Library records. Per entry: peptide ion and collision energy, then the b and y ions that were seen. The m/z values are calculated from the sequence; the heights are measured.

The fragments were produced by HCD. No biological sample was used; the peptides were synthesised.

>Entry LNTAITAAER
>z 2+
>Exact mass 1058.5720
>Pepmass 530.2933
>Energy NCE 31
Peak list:
Mz 175.119 Int 15 [y(1)], Mz 228.134 Int 53 [b(2)], Mz 304.162 Int 5 [y(2)], Mz 329.182 Int 22 [b(3)], Mz 330.687 Int 3 [y(6)^2], Mz 375.199 Int 12 [y(3)], Mz 400.219 Int 17 [b(4)], Mz 416.730 Int 2 [y(8)^2], Mz 446.236 Int 23 [y(4)], Mz 513.303 Int 4 [b(5)],
Mz 547.283 Int 100 [y(5)], Mz 660.367 Int 83 [y(6)], Mz 731.405 Int 56 [y(7)], Mz 832.452 Int 82 [y(8)], Mz 946.495 Int 15 [y(9)]

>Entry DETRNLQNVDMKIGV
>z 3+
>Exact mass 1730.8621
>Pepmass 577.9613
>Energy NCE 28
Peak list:
Mz 118.086 Int 32 [y(1)], Mz 175.108 Int 10 [y(2)], Mz 245.077 Int 67 [b(2)], Mz 288.192 Int 3 [y(3)], Mz 308.638 Int 4 [b(5)^2], Mz 346.124 Int 3 [b(3)], Mz 365.180 Int 16 [b(6)^2], Mz 381.215 Int 7 [y(7)^2], Mz 416.287 Int 15 [y(4)], Mz 429.209 Int 16 [b(7)^2],
Mz 438.236 Int 3 [y(8)^2], Mz 486.231 Int 38 [b(8)^2], Mz 502.226 Int 5 [b(4)], Mz 535.765 Int 15 [b(9)^2], Mz 547.327 Int 32 [y(5)], Mz 616.269 Int 26 [b(5)], Mz 662.354 Int 100 [y(6)], Mz 693.880 Int 5 [y(12)^2], Mz 729.353 Int 45 [b(6)], Mz 761.423 Int 19 [y(7)],
Mz 779.388 Int 3 [b(13)^2], Mz 857.411 Int 36 [b(7)], Mz 875.466 Int 30 [y(8)], Mz 971.454 Int 34 [b(8)]

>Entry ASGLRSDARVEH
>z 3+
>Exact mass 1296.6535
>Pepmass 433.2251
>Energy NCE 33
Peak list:
Mz 156.077 Int 31 [y(1)], Mz 159.076 Int 5 [b(2)], Mz 285.119 Int 2 [y(2)], Mz 306.167 Int 100 [y(5)^2], Mz 384.188 Int 2 [y(3)], Mz 407.196 Int 1 [y(7)^2], Mz 457.744 Int 6 [b(9)^2], Mz 507.278 Int 2 [b(10)^2], Mz 540.289 Int 2 [y(4)], Mz 541.789 Int 2 [y(9)^2],
Mz 570.299 Int 30 [y(10)^2], Mz 571.799 Int 17 [b(11)^2], Mz 611.326 Int 6 [y(5)], Mz 613.815 Int 58 [y(11)^2], Mz 687.342 Int 43 [b(7)], Mz 813.385 Int 2 [y(7)]

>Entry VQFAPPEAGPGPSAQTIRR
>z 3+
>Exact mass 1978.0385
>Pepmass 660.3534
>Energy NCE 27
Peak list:
Mz 175.119 Int 2 [y(1)], Mz 228.134 Int 30 [b(2)], Mz 375.203 Int 15 [b(3)], Mz 446.240 Int 6 [b(4)], Mz 570.318 Int 2 [y(11)^2], Mz 605.836 Int 4 [y(12)^2], Mz 670.357 Int 2 [y(13)^2], Mz 718.884 Int 11 [y(14)^2], Mz 767.410 Int 100 [y(15)^2], Mz 802.929 Int 25 [y(16)^2],
Mz 876.463 Int 69 [y(17)^2], Mz 940.492 Int 1 [y(18)^2]

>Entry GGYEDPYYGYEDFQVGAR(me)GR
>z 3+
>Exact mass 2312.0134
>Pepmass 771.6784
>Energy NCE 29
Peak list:
Mz 278.114 Int 8 [b(3)], Mz 407.156 Int 3 [b(4)], Mz 452.759 Int 4 [y(8)^2], Mz 510.273 Int 1 [y(9)^2], Mz 522.183 Int 4 [b(5)], Mz 656.326 Int 3 [y(11)^2], Mz 684.836 Int 16 [y(12)^2], Mz 766.368 Int 15 [y(13)^2], Mz 782.299 Int 1 [b(7)], Mz 847.900 Int 9 [y(14)^2],
Mz 896.426 Int 100 [y(15)^2], Mz 904.511 Int 4 [y(8)], Mz 953.940 Int 23 [y(16)^2], Mz 1018.461 Int 11 [y(17)^2]

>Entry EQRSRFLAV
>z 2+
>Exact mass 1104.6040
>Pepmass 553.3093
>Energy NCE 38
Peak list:
Mz 118.086 Int 34 [y(1)], Mz 189.123 Int 40 [y(2)], Mz 258.108 Int 4 [b(2)], Mz 302.207 Int 2 [y(3)], Mz 329.175 Int 31 [b(5)^2], Mz 402.709 Int 11 [b(6)^2], Mz 414.210 Int 9 [b(3)], Mz 424.759 Int 8 [y(7)^2], Mz 459.251 Int 17 [b(7)^2], Mz 488.788 Int 100 [y(8)^2],
Mz 494.770 Int 55 [b(8)^2], Mz 501.242 Int 3 [b(4)], Mz 605.377 Int 7 [y(5)], Mz 657.343 Int 2 [b(5)], Mz 692.409 Int 33 [y(6)], Mz 848.510 Int 3 [y(7)], Mz 917.495 Int 2 [b(7)]

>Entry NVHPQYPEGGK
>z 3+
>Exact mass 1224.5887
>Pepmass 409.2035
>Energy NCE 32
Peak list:
Mz 147.113 Int 16 [y(1)], Mz 204.134 Int 10 [y(2)], Mz 214.119 Int 2 [b(2)], Mz 244.129 Int 39 [y(5)^2], Mz 261.156 Int 56 [y(3)], Mz 288.648 Int 2 [b(5)^2], Mz 351.178 Int 27 [b(3)], Mz 390.198 Int 28 [y(4)], Mz 438.217 Int 7 [y(8)^2], Mz 448.230 Int 3 [b(4)],
Mz 487.251 Int 100 [y(5)], Mz 506.746 Int 3 [y(9)^2], Mz 511.738 Int 5 [b(9)^2], Mz 576.289 Int 27 [b(5)], Mz 650.314 Int 13 [y(6)], Mz 739.352 Int 5 [b(6)], Mz 778.373 Int 2 [y(7)], Mz 875.426 Int 12 [y(8)]